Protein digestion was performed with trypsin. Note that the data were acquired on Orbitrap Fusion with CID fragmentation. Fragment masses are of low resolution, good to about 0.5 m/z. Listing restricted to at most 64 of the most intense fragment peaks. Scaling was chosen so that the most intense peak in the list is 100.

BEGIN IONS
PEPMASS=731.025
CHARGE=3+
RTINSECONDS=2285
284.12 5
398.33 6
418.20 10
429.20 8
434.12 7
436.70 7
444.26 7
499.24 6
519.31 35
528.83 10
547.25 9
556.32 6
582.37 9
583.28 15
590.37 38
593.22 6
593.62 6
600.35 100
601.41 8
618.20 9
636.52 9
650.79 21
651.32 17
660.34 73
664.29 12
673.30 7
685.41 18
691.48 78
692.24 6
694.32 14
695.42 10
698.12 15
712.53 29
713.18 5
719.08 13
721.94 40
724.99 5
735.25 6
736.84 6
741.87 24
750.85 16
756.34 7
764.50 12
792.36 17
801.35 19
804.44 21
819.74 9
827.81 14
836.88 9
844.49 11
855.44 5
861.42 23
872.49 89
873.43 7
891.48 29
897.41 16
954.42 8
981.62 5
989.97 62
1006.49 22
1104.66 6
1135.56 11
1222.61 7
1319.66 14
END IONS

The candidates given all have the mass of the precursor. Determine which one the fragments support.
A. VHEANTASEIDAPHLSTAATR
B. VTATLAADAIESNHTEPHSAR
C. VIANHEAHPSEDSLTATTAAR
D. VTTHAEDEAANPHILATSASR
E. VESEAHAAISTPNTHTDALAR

(C)
A count of matched b and y ions gives 8 for A, 5 for B, 28 for C, 2 for D and 2 for E.

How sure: 0.99
Peak assignments: 872.49 [b(8)+], 691.48 [y(7)+], 660.34 [y(13)++], 989.97 [y(19)++], 590.37 [y(6)+], 519.31 [y(5)+], 891.48 [y(9)+], 741.87 [b(14)-H2O++], 1006.49 [y(10)+], 650.79 [b(12)++], 804.44 [y(8)+], 801.35 [b(15)++], 685.41 [b(13)-H2O++], 792.36 [b(15)-H2O++], 750.85 [b(14)++], 897.41 [y(17)++], 698.12 [y(20)+++], 1319.66 [y(13)+], 694.32 [b(13)++], 664.29 [b(6)+], 764.50 [y(15)++], 844.49 [a(8)+], 1135.56 [y(11)+], 528.83 [b(10)++], 418.20 [y(4)+], 836.88 [b(16)++], 954.42 [y(18)++], 436.70 [b(8)++], 1222.61 [y(12)+], 735.25 [b(7)+], 398.33 [b(4)+], 284.12 [b(3)+], 855.44 [b(8)-NH3+]